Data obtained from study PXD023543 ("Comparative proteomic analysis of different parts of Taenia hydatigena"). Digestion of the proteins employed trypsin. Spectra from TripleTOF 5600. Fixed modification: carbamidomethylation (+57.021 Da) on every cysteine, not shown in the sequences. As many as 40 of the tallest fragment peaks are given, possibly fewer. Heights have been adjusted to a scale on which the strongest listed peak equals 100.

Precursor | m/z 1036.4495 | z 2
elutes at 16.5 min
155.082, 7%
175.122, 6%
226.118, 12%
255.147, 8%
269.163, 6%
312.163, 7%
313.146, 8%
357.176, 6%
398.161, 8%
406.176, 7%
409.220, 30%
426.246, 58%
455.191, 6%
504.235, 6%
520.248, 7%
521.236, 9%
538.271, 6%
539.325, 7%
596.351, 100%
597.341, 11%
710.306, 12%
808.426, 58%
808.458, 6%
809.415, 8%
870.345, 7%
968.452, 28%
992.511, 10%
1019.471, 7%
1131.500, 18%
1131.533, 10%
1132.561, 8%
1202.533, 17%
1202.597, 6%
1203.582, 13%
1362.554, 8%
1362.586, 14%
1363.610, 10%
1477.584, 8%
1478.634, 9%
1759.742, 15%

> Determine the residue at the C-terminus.
Arginine [R].

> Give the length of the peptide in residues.
The peptide has 20 residues.

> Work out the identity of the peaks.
{"175.122": "y1", "426.246": "y4", "539.325": "y5", "596.351": "y6", "808.426": "y8", "968.452": "y9", "1131.533": "y10", "1362.586": "y12", "1759.742": "y16", "155.082": "b2", "313.146": "b4", "538.271": "b6", "710.306": "b8", "870.345": "b9", "255.147": "y2-NH3", "312.163": "y3-NH3", "409.220": "y4-NH3", "520.248": "b6-H2O", "521.236": "b6-NH3", "226.118": "internal PQ"}

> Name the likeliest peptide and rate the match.
GPTGPQGDCAYCPDGLPGPR
Assignment confidence: 0.99

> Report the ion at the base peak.
The peak at m/z 596.351 comes from y6, that is, the last 6 residues (GLPGPR), charge 1+.

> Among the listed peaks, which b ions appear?
b2, b4, b6, b8 and b9.

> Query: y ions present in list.
y1, y4, y5, y6, y8, y9, y10, y12 and y16.

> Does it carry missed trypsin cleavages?
No, none.